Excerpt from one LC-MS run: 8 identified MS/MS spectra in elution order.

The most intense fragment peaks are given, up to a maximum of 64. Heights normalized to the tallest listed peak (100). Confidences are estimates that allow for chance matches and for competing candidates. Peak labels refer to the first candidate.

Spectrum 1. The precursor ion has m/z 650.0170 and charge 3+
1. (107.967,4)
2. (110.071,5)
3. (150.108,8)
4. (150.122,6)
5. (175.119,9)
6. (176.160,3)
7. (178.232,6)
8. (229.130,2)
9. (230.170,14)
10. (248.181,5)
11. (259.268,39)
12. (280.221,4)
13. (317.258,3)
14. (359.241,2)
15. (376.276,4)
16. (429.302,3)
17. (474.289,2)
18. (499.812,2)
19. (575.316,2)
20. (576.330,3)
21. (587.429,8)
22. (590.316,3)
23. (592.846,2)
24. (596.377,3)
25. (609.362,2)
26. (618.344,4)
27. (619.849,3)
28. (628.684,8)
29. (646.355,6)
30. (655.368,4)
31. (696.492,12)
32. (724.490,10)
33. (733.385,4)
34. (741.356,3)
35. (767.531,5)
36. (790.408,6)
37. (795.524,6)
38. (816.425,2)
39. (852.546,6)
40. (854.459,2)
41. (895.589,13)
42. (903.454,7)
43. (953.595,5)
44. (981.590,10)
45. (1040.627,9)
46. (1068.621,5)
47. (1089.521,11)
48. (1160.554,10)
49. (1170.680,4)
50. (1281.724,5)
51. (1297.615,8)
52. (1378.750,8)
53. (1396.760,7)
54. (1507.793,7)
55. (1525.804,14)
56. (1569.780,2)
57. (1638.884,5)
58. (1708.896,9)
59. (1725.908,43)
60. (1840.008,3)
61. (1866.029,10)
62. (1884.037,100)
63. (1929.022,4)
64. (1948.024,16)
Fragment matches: y1 +R at 175.119, y3 +IA at 359.241, y5 +SE at 575.316, y6 +A at 646.355, y7 +S at 733.385, b1 +[TMT6plex]-K[TMT6plex] at 587.429, b2 +H at 724.490, b3 +A at 795.524, b4 +G at 852.546, b5 +E at 981.590, b6 +S at 1068.621, y2-NH3 at 229.130, y8-CH4SO at 816.425, y9-CH4SO at 903.454, y11-CH4SO at 1089.521, y12-CH4SO at 1160.554, y13-CH4SO at 1297.615, b10-CH4SO at 1396.760, b11-CH4SO at 1525.804, b12-CH4SO at 1638.884, a2 at 696.492, a3 at 767.531, a5 at 953.595, a6 at 1040.627, prec-CH4SO^3+ at 628.684, prec at 1948.024, imm H at 110.071, cleaved tag at 230.170
ID: [TMT6plex]-K[TMT6plex]HAGESM[Oxidation]SASEIAR
P(correct): 99%
Molecular formula: C75[13C]8H140N22[15N]2O27S | Precursor error: +2.2 ppm | Protein match: ATP-dependent protease subunit ClpQ (clpQ, P39070)

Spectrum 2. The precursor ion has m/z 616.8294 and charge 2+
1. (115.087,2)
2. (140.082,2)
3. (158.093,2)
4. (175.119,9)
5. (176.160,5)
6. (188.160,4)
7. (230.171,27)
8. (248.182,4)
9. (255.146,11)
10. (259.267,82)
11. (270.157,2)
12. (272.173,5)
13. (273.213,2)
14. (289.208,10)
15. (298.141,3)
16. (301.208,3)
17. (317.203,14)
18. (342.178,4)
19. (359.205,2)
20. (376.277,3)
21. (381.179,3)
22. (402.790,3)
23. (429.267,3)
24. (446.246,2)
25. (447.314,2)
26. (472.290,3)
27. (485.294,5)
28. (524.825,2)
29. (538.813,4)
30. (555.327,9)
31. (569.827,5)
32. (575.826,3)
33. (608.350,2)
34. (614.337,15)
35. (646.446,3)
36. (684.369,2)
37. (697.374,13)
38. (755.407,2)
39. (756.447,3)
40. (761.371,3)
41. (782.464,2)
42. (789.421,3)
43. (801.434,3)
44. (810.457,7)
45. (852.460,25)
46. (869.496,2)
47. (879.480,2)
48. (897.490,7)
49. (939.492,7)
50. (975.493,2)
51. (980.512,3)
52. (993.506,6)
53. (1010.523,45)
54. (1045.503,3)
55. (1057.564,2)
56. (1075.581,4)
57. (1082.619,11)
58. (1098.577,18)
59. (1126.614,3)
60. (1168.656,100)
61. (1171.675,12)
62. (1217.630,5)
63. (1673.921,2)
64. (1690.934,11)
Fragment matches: y1 +R at 175.119, y2 +P at 272.173, y3 +S at 359.205, y4 +L at 472.290, b1 +[TMT6plex]-S at 317.203, b3 +PA at 485.294, b4 +E at 614.337, b5 +M[Oxidation] at 761.371, y1-NH3 at 158.093, y2-NH3 at 255.146, y3-NH3 at 342.178, y5-CH4SO at 555.327, y6-CH4SO at 684.369, y7-CH4SO at 755.407, y8-CH4SO at 852.460, b5-CH4SO at 697.374, b6-CH4SO at 810.457, b7-CH4SO at 897.490, a1 at 289.208, cleaved tag at 230.171
ID: [TMT6plex]-SPAEM[Oxidation]LSPR
P(correct): 90%
Molecular formula: C49[13C]4H90N13[15N]O17S | Precursor error: +0.7 ppm | Protein match: Uncharacterized protein YqkB (yqkB, P54565)

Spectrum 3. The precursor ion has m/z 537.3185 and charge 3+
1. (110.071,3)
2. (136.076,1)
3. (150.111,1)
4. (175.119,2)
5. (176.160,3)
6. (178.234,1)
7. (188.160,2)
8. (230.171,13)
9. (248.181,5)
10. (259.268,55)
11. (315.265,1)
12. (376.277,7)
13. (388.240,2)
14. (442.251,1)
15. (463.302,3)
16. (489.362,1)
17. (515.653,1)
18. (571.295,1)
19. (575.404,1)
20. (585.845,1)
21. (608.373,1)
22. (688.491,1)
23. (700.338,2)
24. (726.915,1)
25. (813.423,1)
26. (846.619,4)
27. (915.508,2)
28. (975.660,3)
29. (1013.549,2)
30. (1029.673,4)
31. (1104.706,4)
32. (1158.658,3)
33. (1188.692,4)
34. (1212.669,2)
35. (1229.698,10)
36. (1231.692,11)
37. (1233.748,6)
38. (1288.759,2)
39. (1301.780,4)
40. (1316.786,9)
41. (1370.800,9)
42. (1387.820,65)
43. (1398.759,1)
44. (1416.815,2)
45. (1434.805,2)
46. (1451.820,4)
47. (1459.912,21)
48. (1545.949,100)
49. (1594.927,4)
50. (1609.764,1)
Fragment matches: y1 +K[TMT6plex] at 376.277, y3 +LK[TMT6plex] at 846.619, y4 +E at 975.660, y5 +E at 1104.706, y6 +E at 1233.748, y6-H2O^2+ at 608.373, b2-CH4SO at 442.251, b3-CH4SO at 571.295, b4-CH4SO at 700.338, b5-CH4SO at 813.423, cleaved tag at 230.171
ID: [TMT6plex]-M[Oxidation]EEELK[TMT6plex]K[TMT6plex]
P(correct): 90%
Molecular formula: C62[13C]12H127N12[15N]3O21S | Precursor error: -1.8 ppm | Protein match: Uncharacterized protein YwdI (ywdI, P39617)

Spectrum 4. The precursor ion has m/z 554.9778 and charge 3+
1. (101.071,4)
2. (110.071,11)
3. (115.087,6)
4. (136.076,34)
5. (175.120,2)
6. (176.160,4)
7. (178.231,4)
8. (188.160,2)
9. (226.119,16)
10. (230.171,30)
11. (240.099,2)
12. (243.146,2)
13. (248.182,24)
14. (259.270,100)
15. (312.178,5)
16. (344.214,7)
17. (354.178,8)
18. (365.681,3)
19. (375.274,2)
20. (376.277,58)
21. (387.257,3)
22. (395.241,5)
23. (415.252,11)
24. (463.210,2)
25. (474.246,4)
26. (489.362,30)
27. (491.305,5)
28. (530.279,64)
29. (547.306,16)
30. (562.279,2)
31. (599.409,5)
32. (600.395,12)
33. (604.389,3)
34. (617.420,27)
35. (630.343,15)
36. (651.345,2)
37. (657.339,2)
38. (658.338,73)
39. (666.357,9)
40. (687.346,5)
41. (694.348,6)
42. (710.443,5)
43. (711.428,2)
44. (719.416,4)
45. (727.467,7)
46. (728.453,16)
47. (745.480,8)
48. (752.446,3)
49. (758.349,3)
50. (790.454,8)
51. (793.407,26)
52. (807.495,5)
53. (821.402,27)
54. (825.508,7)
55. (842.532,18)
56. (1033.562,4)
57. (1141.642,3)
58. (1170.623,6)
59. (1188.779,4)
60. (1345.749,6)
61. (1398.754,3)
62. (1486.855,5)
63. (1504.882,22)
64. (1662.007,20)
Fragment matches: y1 +K[TMT6plex] at 376.277, y2 +I at 489.362, y3 +Q at 617.420, y4 +Q at 745.480, y5 +P at 842.532, b1 +[TMT6plex]-N at 344.214, b2 +A at 415.252, b3 +D at 530.279, b4 +Q at 658.338, b5 +Y at 821.402, y3-H2O at 599.409, y3-NH3 at 600.395, y4-H2O at 727.467, y4-NH3 at 728.453, y5-NH3 at 825.508, a2 at 387.257, a4 at 630.343, a5 at 793.407, internal-PQ at 226.119, internal-PQQ at 354.178, imm Q at 101.071, imm Y at 136.076, cleaved tag at 230.171
ID: [TMT6plex]-NADQYPQQIK[TMT6plex]
P(correct): 99%
Molecular formula: C68[13C]8H121N17[15N]2O22 | Precursor error: -1.6 ppm | Protein match: Uncharacterized protein YwcH (ywcH, P39606)

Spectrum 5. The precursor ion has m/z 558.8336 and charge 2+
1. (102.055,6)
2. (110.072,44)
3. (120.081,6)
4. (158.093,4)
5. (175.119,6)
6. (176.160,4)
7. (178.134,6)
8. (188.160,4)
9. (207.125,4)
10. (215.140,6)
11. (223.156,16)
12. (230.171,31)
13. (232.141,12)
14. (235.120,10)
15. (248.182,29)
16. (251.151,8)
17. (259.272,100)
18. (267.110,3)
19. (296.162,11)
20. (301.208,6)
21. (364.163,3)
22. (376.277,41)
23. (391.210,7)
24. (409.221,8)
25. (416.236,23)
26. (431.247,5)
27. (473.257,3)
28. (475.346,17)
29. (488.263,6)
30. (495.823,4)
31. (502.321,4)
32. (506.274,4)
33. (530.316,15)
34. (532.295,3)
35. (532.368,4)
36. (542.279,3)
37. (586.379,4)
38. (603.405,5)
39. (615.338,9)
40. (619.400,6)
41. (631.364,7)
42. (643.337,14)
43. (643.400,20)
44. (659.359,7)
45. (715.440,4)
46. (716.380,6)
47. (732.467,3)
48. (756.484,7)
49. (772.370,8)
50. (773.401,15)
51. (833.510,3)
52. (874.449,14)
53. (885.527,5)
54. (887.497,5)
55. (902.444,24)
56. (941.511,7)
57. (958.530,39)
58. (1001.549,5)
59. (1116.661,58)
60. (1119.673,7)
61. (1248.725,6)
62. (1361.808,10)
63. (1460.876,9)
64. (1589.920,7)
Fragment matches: y1 +R at 175.119, y2 +G at 232.141, b3 +[TMT6plex]-GGS at 431.247, b4 +V at 530.316, b5 +L at 643.400, b6 +L at 756.484, b7 +E at 885.527, y1-NH3 at 158.093, a4 at 502.321, prec at 1116.661, imm E at 102.055, cleaved tag at 230.171
ID: [TMT6plex]-GGSVLLEGR
P(correct): 90%
Molecular formula: C45[13C]4H86N13[15N]O15 | Precursor error: +2.2 ppm | Protein match: Probable siderophore transport system ATP-binding protein YusV (yusV, O32188)

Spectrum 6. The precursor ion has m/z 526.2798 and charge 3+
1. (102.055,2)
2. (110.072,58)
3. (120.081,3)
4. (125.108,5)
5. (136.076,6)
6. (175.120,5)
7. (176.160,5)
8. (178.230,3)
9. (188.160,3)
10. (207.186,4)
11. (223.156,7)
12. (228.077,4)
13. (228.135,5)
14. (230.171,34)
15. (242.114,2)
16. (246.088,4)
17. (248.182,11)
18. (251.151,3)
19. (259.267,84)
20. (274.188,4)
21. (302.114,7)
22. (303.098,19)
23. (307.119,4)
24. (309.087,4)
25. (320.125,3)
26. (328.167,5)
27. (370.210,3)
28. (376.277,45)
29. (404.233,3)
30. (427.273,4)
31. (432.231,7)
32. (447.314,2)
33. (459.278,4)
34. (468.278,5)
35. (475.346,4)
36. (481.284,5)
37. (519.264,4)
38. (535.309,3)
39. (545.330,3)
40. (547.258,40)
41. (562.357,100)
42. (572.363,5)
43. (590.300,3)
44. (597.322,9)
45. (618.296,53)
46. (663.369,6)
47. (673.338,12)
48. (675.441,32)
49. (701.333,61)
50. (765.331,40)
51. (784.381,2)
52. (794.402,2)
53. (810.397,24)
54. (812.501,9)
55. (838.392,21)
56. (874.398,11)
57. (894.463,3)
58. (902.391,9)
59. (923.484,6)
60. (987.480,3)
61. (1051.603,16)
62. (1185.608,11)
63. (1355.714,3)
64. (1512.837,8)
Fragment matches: y1 +K[TMT6plex] at 376.277, y2 +W at 562.357, y3 +I at 675.441, y4 +H at 812.501, b2 +[TMT6plex]-SD at 432.231, b3 +D at 547.258, b4 +A at 618.296, b5 +M[Oxidation] at 765.331, b6 +H at 902.391, y2-NH3 at 545.330, b5-CH4SO at 701.333, b6-CH4SO at 838.392, a2 at 404.233, a3 at 519.264, a4 at 590.300, a6 at 874.398, internal-HI-CO at 223.156, internal-HI at 251.151, imm H at 110.072, cleaved tag at 230.171
ID: [TMT6plex]-SDDAM[Oxidation]HIWK[TMT6plex]
P(correct): 99%
Molecular formula: C64[13C]8H111N15[15N]2O20S | Precursor error: +3.5 ppm | Protein match: Aminomethyltransferase (gcvT, P54378)

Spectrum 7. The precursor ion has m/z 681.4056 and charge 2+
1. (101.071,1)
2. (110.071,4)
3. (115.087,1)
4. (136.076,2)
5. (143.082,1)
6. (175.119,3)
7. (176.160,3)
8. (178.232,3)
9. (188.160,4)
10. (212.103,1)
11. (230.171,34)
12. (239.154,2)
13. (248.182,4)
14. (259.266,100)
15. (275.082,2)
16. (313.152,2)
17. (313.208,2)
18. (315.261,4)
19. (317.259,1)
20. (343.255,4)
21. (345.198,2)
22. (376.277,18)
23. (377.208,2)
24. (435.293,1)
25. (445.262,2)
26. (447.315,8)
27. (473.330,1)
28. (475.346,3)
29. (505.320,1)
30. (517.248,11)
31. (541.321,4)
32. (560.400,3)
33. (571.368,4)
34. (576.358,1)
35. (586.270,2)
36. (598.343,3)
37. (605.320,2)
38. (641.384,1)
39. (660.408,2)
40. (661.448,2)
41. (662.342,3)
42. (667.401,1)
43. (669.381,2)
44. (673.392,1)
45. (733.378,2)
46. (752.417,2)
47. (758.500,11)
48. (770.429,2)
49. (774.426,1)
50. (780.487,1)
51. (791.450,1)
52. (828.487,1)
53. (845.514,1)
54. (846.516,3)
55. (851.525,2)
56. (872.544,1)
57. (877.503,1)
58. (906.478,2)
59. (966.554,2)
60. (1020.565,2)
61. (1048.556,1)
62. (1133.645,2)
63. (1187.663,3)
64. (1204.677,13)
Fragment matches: y1 +K[TMT6plex] at 376.277, y2 +E at 505.320, y3 +A at 576.358, y5 +QS at 791.450, y6 +D at 906.478, b1 +[TMT6plex]-I at 343.255, b3 +LD at 571.368, y5-NH3 at 774.426, a1 at 315.261, imm Q at 101.071, cleaved tag at 230.171
ID: [TMT6plex]-ILDQSAEK[TMT6plex]
P(correct): 90%
Molecular formula: C54[13C]8H106N12[15N]2O19 | Precursor error: -0.1 ppm | Protein match: Small ribosomal subunit protein uS10 (rpsJ, P21471)

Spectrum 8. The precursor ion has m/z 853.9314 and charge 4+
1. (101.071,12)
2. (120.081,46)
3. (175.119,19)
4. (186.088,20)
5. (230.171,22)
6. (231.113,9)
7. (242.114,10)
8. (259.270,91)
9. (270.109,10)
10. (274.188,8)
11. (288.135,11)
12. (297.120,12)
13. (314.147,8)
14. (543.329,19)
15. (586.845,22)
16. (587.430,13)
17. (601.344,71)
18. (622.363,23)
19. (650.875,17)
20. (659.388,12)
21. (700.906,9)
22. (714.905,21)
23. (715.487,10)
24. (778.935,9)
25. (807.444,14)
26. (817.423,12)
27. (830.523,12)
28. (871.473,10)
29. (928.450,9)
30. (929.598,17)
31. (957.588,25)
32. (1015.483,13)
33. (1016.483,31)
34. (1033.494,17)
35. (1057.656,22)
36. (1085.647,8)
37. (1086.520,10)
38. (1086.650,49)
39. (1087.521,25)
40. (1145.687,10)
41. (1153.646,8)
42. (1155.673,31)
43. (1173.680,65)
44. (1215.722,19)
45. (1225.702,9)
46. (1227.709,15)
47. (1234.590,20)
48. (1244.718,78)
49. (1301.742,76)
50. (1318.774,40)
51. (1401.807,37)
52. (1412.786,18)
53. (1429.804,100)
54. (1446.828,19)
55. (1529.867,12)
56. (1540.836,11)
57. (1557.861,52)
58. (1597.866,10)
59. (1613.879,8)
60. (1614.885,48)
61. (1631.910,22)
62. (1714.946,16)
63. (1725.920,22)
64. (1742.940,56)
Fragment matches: y1 +R at 175.119, y2 +V at 274.188, b1 +[TMT6plex]-K[TMT6plex] at 587.430, b2 +Q at 715.487, b4 +NQ at 957.588, b5 +Q at 1085.647, b5^2+ at 543.329, b6^2+ +S at 586.845, b7^2+ +A at 622.363, y19-NH3^2+ at 1033.494, b7-H2O at 1225.702, a4 at 929.598, a5 at 1057.656, imm Q at 101.071, imm F at 120.081, cleaved tag at 230.171
ID: [TMT6plex]-K[TMT6plex]QNQQSASGQGQFGTEFASETNVQQVR
P(correct): 90%
Molecular formula: C138[13C]8H232N42[15N]2O50 | Precursor error: -6.1 ppm | Protein match: Small, acid-soluble spore protein gamma-type (P84585)

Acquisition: Organism of origin: Bacillus subtilis PY79. Digestion protease: trypsin. Which instrument? Orbitrap Fusion.